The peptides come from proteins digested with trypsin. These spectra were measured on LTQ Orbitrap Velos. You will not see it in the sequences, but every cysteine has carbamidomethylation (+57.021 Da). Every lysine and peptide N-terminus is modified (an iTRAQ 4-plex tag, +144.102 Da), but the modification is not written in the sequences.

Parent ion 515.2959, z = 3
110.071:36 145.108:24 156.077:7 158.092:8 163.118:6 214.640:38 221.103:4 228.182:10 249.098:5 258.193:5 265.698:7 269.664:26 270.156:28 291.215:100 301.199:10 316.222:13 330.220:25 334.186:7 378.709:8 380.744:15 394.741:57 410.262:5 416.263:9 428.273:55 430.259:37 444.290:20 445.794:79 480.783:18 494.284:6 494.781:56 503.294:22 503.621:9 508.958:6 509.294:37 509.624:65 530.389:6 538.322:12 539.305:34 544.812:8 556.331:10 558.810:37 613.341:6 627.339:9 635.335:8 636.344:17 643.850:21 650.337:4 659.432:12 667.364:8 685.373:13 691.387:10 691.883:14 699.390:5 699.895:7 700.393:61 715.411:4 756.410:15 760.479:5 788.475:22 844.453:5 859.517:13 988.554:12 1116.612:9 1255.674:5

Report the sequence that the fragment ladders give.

Neutral mass 1542.866 Da (precursor m/z 515.2959, 3+).

In the y series, reading runs from the C-terminus and begins at water plus a proton (19.018):
y1 291.215: +272.197 = K(+144.10)
y2 428.273: +137.058 = H
y3 556.331: +128.058 = Q
y4 685.373: +129.042 = E
y5 756.410: +71.037 = A
From the last y ion to the whole peptide (MH+): 787.46 = residues left unassigned

The b series is read from the N-terminus and starts from a proton (1.007):
b1 258.193: +257.186 = L/I with the terminal +144.10
b2 530.389: +272.196 = K(+144.10)
b3 659.432: +129.043 = E
b4 788.475: +129.043 = E
b5 859.517: +71.042 = A
b6 988.554: +129.037 = E
b7 1116.612: +128.058 = Q
Difference between MH+ less water and the last b ion: 409.25 = a gap that could be H + K(+144.10)

This spectrum was matched to LKEEAEQHK, which has a computed mass of 1542.873 Da. These steps cannot tell L from I.

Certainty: confident
Assignments:
imm H	110.071
whole tag	145.108
y2++	214.640
b1+	258.193
b2++	265.698
y3-NH3++	270.156
y1+	291.215
b3++	330.220
y4-H2O++	334.186
y5++	378.709
b4++	394.741
y2-H2O+	410.262
y2+	428.273
b5++	430.259
b6++	494.781
p-H2O+++	509.294
p-NH3+++	509.624
b2+	530.389
y3-H2O+	538.322
y3-NH3+	539.305
y3+	556.331
b7++	558.810
b8++	627.339
y8-NH3++	635.335
y8++	643.850
b3+	659.432
y4-H2O+	667.364
y4+	685.373
y5+	756.410
a4+	760.479
b4+	788.475
b5+	859.517
b6+	988.554
b7+	1116.612